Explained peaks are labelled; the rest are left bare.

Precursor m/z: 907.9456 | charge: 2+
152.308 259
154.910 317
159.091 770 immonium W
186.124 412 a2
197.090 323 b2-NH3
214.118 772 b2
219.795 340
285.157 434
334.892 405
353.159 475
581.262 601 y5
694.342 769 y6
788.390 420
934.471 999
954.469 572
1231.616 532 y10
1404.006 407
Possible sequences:
1. VNPSWYNFIISSMEK: 0.90
Elemental formula: C84H123N19O24S
Monoisotopic mass: 1813.8709 Da
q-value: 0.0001
From protein: Cargo-transport protein YPP1 (YPP1, P46951)
Species: Saccharomyces cerevisiae
Observed mass: 1813.877 Da
Residues whose order the peaks leave open: V1-N2, P3-W5, Y6-I9, S11-K15

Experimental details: Organism: Saccharomyces cerevisiae. Conditions of this sample: method: Orbitrap Fusion Lumos, C-terminal FLAG tag dataset. Proteins were subjected to digestion with trypsin.